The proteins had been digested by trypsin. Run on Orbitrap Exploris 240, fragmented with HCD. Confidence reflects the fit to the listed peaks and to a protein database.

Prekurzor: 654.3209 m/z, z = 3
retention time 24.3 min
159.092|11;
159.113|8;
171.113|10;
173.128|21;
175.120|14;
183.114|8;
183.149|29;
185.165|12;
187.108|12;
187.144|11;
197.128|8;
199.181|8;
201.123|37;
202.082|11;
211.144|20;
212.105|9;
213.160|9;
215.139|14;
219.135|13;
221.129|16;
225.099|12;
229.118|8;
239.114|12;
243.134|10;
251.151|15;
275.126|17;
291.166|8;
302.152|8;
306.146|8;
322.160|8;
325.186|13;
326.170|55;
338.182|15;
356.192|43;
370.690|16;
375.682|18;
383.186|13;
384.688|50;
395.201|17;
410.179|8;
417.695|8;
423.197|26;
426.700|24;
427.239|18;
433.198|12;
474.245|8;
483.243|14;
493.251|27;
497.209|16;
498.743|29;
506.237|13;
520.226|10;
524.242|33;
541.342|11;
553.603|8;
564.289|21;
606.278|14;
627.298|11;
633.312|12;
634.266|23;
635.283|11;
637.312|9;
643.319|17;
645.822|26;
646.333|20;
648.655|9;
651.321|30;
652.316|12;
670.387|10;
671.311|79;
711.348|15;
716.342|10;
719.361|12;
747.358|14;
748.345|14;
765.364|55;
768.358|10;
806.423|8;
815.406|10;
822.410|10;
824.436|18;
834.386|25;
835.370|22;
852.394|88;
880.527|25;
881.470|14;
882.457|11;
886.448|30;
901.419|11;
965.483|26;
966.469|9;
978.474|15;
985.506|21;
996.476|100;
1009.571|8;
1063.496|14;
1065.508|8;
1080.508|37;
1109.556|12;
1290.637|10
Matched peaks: PL-CO internal 183.149; y2-H2O 201.123; SN internal 202.082; PL internal 211.144; b4++ 212.105; y2 219.135; HS internal 225.099; DI internal 229.118; HT internal 239.114; IH internal 251.151; HH internal 275.126; y6++ 326.170; y3-H2O 338.182; y3 356.192; b7-H2O++ 375.682; y7++ 383.186; b7++ 384.688; a4 395.201; NSAH internal 410.179; y8-H2O++ 417.695; b4 423.197; y8++ 426.700; y9-H2O++ 474.245; y9++ 483.243; y4 493.251; b9++ 498.743; b5-H2O 506.237; b5 524.242; y5 564.289; y6-H2O 633.312; y12-NH3++ 637.312; a6 643.319; y12++ 645.822; precursor-NH3+++ 648.655; y6 651.321; b6 671.311; y13++ 719.361; y7-H2O 747.358; y7-NH3 748.345; y7 765.364; b7 768.358; y8-H2O 834.386; y8-NH3 835.370; y8 852.394; y16-NH3++ 886.448; y9 965.483; b9-H2O 978.474; b9 996.476; y10 1080.508; b10 1109.556; y12 1290.637
Peptide candidates:
#1 GDIHTFPLDLSNSAHHSL, 0.99
Error: -1.5 ppm; Bonds covered: 13 of 17; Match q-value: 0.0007; Precursor neutral mass: 1959.941 Da; Peptide ends: one end was not made by the enzyme; Residues the ladder does not order: G1-H4, S17-L18